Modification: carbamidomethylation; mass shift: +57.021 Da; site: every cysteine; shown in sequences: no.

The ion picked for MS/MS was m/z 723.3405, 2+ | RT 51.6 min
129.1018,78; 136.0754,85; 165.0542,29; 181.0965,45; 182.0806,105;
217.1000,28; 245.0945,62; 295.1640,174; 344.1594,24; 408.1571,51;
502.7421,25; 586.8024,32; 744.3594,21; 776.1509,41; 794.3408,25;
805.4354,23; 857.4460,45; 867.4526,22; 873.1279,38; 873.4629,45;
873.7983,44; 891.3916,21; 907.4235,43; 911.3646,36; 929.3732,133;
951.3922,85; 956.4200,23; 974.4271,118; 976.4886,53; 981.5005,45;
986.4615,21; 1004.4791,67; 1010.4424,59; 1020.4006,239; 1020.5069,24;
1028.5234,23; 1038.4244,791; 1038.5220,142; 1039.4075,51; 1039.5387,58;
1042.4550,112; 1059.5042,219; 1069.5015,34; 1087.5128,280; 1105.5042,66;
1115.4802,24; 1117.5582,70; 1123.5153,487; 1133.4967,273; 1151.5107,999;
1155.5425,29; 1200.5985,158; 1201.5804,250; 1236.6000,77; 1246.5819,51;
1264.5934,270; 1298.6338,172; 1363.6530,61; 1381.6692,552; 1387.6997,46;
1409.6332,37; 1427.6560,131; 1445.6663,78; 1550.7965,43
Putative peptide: M(+15.99)PYGSRENSLLY - 99%
Elemental formula: C63H96N16O21S; Calculated monoisotopic mass: 1444.6657 Da; Explained intensity: 64%
Peak annotations:
182.0806  y1
295.1640  y2
981.5005  y8
1038.5220  y9
1201.5804  y10
1298.6338  y11
245.0945  b2
408.1571  b3
951.3922  b8
1038.4244  b9
1151.5107  b10
1264.5934  b11
1020.5069  y9-H2O
181.0965  b2-CH4SO
344.1594  b3-CH4SO
974.4271  b9-CH4SO
1087.5128  b10-CH4SO
1133.4967  b10-H2O
1200.5985  b11-CH4SO
1246.5819  b11-H2O
217.1000  a2
1123.5153  a10
1236.6000  a11
1445.6663  p
136.0754  Y immonium

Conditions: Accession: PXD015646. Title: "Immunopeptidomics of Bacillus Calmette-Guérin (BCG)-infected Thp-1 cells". Sample conditions: organism: Homo sapiens infected with Mycobacterium bovis BCG; strain: THP-1; material: macrophage-like cells (PMA-differentiated); treatment: infection with BCG-GFP; extract: HLA class I-bound peptides (W6/32 immunoprecipitation); fraction: pooled even HPLC fractions. A protease was not used on the sample before the peptides were measured. Data acquired on Orbitrap Fusion Lumos.